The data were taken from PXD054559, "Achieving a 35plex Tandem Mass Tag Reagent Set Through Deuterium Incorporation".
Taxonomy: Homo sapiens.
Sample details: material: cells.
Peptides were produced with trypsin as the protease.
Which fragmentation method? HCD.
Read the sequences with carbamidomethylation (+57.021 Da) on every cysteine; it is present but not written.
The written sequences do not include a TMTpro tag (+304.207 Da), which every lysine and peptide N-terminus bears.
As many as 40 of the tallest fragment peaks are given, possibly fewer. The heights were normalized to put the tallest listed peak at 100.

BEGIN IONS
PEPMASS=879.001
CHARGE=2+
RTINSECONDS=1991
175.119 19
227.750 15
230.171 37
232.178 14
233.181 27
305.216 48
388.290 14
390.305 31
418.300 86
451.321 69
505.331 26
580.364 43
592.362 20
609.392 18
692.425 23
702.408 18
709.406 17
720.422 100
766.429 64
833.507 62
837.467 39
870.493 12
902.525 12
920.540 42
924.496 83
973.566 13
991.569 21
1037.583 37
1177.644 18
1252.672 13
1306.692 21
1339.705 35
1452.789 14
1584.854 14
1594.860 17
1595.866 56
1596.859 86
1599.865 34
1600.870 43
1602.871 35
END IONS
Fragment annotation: 451.321 y1 +K | 580.364 y2 +E | 709.406 y3 +E | 766.429 y4 +G | 837.467 y5 +A | 924.496 y6 +S | 1037.583 y7 +I | 1252.672 y9 +SQ | 1339.705 y10 +S | 418.300 b1 +L | 505.331 b2 +S | 592.362 b3 +S | 720.422 b4 +Q | 833.507 b5 +I | 920.540 b6 +S | 991.569 b7 +A | 1177.644 b9 +GE | 1306.692 b10 +E | 702.408 b4-H2O | 902.525 b6-H2O | 973.566 b7-H2O | 390.305 a1 | 692.425 a4 | 870.493 p-NH3++ | 305.216 tag ion
Leading candidate: LSSQISAGEEK (prob. 99%)
Chemical formula: C63[13C]14H131N15[15N]4O26
Calculated mass: 1755.9864 Da
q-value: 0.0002
Organism: Homo sapiens